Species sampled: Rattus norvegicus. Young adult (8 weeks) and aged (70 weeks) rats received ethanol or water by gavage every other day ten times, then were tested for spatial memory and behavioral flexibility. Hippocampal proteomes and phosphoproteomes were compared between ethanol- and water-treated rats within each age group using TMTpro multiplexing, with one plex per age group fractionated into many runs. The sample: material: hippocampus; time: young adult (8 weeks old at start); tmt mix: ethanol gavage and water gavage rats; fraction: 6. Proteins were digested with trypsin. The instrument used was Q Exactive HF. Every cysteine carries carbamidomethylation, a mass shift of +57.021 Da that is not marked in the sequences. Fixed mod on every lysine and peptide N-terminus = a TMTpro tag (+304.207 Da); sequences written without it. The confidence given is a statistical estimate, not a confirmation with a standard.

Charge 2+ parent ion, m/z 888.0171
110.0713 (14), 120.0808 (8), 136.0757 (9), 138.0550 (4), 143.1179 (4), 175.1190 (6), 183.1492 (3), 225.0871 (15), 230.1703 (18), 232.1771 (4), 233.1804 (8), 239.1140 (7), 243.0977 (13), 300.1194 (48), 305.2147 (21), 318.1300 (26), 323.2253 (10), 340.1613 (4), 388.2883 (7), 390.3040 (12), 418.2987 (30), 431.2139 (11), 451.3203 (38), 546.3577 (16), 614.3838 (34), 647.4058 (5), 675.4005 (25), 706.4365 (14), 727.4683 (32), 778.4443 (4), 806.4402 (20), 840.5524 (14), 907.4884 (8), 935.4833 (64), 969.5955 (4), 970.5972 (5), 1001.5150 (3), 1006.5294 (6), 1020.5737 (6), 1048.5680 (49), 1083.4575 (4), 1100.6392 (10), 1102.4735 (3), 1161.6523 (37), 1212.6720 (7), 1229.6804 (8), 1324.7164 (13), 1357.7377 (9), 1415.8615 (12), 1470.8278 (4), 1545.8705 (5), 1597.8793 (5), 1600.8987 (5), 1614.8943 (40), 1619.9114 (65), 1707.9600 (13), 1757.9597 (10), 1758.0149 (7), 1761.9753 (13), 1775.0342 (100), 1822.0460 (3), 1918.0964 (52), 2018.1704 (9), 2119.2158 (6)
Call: LQEMEILYK
Confidence in the match: 0.99
Could also be: none
Calculated mass: 1774.0196 Da | Share of listed intensity explained: 54% | Bonds covered: 8 of 8 | Measured neutral mass: 1774.020 Da | Residues the ladder does not order: none
Ions assigned: 451.32: y1 | 614.38: y2 | 727.47: y3 | 840.55: y4 | 969.60: y5 | 1100.64: y6 | 1229.68: y7 | 1357.74: y8 | 418.30: b1 | 546.36: b2 | 675.40: b3 | 806.44: b4 | 935.48: b5 | 1048.57: b6 | 1161.65: b7 | 1324.72: b8 | 390.30: a1 | 647.41: a3 | 778.44: a4 | 907.49: a5 | 1020.57: a6 | 1775.03: precursor | 136.08: immonium Y | 305.21: tag ion | 970.60: y5 iso1